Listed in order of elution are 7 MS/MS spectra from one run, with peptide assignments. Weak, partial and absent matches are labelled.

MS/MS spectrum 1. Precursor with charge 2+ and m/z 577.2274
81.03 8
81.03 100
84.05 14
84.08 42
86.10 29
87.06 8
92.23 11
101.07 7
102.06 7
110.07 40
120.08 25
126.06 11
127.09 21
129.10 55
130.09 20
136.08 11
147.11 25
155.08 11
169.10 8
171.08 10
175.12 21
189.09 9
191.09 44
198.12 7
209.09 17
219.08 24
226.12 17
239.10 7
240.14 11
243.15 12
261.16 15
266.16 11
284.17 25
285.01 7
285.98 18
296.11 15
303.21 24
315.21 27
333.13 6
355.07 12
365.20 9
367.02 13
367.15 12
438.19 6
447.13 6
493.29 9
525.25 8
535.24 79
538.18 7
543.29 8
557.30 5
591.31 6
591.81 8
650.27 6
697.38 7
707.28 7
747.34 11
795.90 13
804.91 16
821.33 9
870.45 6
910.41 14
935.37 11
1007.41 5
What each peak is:
mz,ion
84.08,immonium K-NH3
87.06,immonium N
129.10,y(1)-H2O
130.09,y(1)-NH3
147.11,y(1)
155.08,b(2)-CH4SO
191.09,a(2)
219.08,b(2)
240.14,int. PAA
296.11,y(2)
333.13,b(3)
367.15,y(3)
438.19,y(4)
535.24,y(5)
650.27,y(6)
707.28,y(7)
821.33,y(8)
935.37,y(9)
Peptide: M[+15.9949]ANNGDPAAC[+45.9877]K
How sure: 0.90

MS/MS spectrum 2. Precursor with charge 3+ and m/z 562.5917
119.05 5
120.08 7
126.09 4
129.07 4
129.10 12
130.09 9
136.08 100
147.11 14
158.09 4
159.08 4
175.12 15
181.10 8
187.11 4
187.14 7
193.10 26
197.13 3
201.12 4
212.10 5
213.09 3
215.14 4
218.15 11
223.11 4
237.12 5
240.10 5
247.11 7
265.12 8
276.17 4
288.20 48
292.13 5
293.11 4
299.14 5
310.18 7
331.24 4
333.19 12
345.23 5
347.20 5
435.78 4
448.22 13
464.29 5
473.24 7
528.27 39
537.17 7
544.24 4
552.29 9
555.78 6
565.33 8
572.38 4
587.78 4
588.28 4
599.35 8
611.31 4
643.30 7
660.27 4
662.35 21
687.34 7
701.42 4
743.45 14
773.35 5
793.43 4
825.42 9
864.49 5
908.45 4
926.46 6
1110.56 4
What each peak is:
mz,ion
136.08,immonium Y
158.09,y(1)-NH3
175.12,y(1)
193.10,a(2)
288.20,y(2)
555.78,y(10)-CH4SO 2+
587.78,y(10) 2+
588.28,y(10) 2+ isotope
599.35,y(5)-CH4SO
643.30,y(11)-NH3 2+
793.43,y(7)-CH4SO
1110.56,y(10)-CH4SO
Peptide: GYYQTTDGHM(ox)IDLR
How sure: 0.25

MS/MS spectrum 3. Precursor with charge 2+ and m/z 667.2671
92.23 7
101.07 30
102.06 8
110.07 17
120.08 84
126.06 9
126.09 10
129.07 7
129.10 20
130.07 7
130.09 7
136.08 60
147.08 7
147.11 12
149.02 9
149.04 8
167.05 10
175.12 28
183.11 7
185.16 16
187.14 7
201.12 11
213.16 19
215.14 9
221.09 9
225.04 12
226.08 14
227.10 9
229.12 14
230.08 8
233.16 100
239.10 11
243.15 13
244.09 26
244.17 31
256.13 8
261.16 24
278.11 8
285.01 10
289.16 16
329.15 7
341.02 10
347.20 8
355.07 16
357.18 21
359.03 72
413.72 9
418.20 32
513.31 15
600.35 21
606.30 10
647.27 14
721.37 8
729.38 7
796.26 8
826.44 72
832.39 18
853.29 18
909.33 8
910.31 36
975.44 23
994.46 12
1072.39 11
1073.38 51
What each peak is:
mz,ion
102.06,immonium E
120.08,immonium F
136.08,immonium Y
175.12,y(1)
230.08,int. GGN[+0.9840]
233.16,a(2)
261.16,b(2)
278.11,int. YGG
289.16,y(2)
418.20,y(3)
647.27,y(6)
796.26,y(7)
853.29,y(8)
910.31,y(9)
1073.38,y(10)
Peptide: FIYGGC[+45.9877]GGN[+0.9840]ENR
How sure: 0.85

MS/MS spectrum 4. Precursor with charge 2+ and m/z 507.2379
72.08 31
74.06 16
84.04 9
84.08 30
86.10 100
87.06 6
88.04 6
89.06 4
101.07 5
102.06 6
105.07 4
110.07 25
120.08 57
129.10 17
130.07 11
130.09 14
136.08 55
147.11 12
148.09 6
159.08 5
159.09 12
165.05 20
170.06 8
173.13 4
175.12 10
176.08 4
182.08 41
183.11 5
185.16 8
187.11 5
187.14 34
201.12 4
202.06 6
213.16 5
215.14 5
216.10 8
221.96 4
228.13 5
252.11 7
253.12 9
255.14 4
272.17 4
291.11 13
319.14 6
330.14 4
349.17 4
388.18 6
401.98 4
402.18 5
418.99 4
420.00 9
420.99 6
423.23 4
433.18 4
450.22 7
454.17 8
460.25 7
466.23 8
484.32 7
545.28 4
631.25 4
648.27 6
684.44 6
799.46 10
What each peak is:
mz,ion
84.04,immonium Q-NH3
86.10,immonium L/I
87.06,immonium N
101.07,immonium Q
120.08,immonium F
136.08,immonium Y
182.08,y(1)
216.10,b(2)
253.12,y(2)
319.14,int. NGF
330.14,b(3)
433.18,int. NGFN
631.25,b(6)-NH3
648.27,b(6)
Peptide: SQNGFNIAY
How sure: 0.65

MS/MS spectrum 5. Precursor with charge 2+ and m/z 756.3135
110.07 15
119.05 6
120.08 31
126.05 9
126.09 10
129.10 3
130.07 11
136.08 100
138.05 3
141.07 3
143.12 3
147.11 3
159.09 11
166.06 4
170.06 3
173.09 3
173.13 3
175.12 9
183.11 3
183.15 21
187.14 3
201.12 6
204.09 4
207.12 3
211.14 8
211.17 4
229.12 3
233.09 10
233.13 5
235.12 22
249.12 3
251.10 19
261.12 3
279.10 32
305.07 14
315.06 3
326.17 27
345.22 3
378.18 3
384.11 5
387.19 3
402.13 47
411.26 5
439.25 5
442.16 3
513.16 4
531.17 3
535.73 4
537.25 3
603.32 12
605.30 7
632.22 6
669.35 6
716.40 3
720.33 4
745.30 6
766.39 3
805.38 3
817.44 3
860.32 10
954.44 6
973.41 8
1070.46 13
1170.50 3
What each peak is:
mz,ion
110.07,immonium H
136.08,immonium Y
183.15,int. PL-CO
201.12,int. LD-CO
207.12,int. PH-CO
211.14,int. PL
229.12,int. LD
233.13,int. YP-CO
235.12,int. PH
251.10,a(2)
261.12,int. YP
279.10,b(2)
305.07,y(2)
326.17,int. PLD
384.11,y(3)-H2O
402.13,y(3)
439.25,int. PLDL
442.16,b(3)
513.16,y(4)-H2O
531.17,y(4)
535.73,y(9) 2+
632.22,y(5)
669.35,int. PLDLTE
745.30,y(6)
860.32,y(7)
973.41,y(8)
1070.46,y(9)
Peptide: YDYPLDLTEPHC[+45.9877]
How sure: 0.90

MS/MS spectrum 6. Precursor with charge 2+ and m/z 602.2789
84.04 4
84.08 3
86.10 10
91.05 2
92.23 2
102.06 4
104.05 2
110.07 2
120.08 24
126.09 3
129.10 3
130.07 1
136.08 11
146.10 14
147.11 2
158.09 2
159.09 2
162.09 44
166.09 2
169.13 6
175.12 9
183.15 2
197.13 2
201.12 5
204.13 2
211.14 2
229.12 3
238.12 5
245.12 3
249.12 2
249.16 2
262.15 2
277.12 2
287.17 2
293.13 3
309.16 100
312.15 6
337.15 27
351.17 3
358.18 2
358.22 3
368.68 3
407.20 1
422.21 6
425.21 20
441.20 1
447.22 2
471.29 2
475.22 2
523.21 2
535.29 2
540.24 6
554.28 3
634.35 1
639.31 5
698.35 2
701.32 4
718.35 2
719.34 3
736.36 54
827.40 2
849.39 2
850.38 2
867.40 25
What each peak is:
mz,ion
104.05,immonium M
120.08,immonium F
136.08,immonium Y
146.10,a(1)
158.09,y(1)-NH3
169.13,int. PV-CO
175.12,y(1)
197.13,int. PV
245.12,y(2)-NH3
262.15,y(2)
309.16,a(2)
312.15,int. PVD
337.15,b(2)
368.68,y(6) 2+
407.20,y(3)-H2O
425.21,y(3)
475.22,int. PVDY
523.21,y(4)-NH3
540.24,y(4)
639.31,y(5)
718.35,y(6)-H2O
719.34,y(6)-NH3
736.36,y(6)
849.39,y(7)-H2O
850.38,y(7)-NH3
867.40,y(7)
Peptide: (+26)-FYMPVDYSR
How sure: 0.85
Residues whose order the peaks leave open: F1-Y2

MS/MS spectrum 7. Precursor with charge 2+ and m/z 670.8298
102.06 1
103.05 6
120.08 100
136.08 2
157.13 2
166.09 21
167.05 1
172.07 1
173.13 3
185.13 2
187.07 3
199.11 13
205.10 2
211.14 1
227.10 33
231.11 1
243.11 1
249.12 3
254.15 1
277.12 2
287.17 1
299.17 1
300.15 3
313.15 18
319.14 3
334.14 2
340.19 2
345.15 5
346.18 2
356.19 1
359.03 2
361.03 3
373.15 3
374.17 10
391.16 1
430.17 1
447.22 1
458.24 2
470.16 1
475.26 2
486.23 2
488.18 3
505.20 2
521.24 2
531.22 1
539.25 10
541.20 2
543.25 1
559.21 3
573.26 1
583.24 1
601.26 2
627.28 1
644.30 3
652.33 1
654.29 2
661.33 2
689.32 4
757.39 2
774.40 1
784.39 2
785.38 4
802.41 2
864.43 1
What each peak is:
mz,ion
102.06,immonium E
120.08,immonium F
157.13,a(2)
166.09,y(1)
172.07,int. NG
185.13,b(2)
187.07,int. GE
199.11,int. PE-CO
205.10,int. GF
211.14,int. IP
227.10,int. PE
243.11,int. ANG
249.12,int. EF-CO
277.12,int. EF
299.17,b(3)
300.15,int. GEI
313.15,y(2)
319.14,int. NGF
334.14,int. FGE
340.19,int. EIP
356.19,b(4)
374.17,int. PEF
391.16,int. GFGE
447.22,int. FGEI
486.23,b(5)-NH3
521.24,y(4)-H2O
539.25,y(4)
543.25,b(6)-NH3
652.33,y(5)
661.33,a(7)
689.32,b(7)
784.39,b(8)-H2O
785.38,b(8)-NH3
802.41,b(8)
Peptide: LANGFGEIPEFF
How sure: 0.99
Specificity: one end was not made by the enzyme; Residues whose order the peaks leave open: L1-A2, F5-E7, P9-E10

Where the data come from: Sample: Drosophila melanogaster. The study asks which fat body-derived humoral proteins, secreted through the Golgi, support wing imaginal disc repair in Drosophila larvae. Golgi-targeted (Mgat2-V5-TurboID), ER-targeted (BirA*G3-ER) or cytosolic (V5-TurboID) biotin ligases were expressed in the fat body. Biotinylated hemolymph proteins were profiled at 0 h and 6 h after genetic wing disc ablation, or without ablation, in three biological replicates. Cleavage enzyme: trypsin. Instrument = Q Exactive; fragmentation = HCD.